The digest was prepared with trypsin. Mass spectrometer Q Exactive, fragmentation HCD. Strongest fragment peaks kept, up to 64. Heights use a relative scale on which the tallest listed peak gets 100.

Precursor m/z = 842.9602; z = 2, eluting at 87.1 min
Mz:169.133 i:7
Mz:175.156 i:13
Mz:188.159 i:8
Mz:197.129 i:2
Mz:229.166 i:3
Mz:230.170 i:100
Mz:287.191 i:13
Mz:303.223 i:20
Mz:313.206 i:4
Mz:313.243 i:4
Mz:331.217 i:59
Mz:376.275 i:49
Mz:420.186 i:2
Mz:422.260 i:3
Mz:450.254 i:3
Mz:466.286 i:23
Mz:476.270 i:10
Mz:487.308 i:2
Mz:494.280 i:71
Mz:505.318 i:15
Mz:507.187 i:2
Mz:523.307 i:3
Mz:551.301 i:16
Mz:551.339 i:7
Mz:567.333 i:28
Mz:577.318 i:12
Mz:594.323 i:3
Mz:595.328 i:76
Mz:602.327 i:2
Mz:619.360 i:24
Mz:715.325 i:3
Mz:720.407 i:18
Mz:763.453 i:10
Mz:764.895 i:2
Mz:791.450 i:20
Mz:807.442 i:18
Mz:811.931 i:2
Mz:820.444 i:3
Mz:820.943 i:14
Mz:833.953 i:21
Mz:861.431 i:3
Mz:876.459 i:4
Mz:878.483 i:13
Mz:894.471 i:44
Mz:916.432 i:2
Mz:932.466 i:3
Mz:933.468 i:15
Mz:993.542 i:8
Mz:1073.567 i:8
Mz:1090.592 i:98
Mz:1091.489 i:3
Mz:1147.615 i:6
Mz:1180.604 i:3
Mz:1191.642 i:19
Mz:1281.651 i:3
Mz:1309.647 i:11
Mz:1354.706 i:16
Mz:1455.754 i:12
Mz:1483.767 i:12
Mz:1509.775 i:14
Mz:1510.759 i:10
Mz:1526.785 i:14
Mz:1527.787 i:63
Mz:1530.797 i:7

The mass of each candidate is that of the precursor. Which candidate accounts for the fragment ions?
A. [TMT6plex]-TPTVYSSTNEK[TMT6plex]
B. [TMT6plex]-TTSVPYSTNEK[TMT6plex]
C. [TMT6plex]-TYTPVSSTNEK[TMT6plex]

C fits best. Matching the b and y ions to the spectrum gives 12 for A, 10 for B and 17 for C.

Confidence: almost certain
Matched peaks:
tag ion: 230.170
y8: 1090.592
b3: 595.328
b2: 494.280
b1: 331.217
y1: 376.275
y6: 894.471
a3: 567.333
y3: 619.360
a2: 466.286
parent-H2O^2: 833.953
a1: 303.223
b5: 791.450
y9: 1191.642
y5: 807.442
y4: 720.407
y10: 1354.706
y2: 505.318
b6: 878.483
b3-H2O: 577.318
b10: 1309.647
b2-H2O: 476.270
a5: 763.453
y7: 993.542
y8-NH3: 1073.567
int PV-CO: 169.133
y6-H2O: 876.459
b9: 1180.604
a10: 1281.651
y2-H2O: 487.308
int PV: 197.129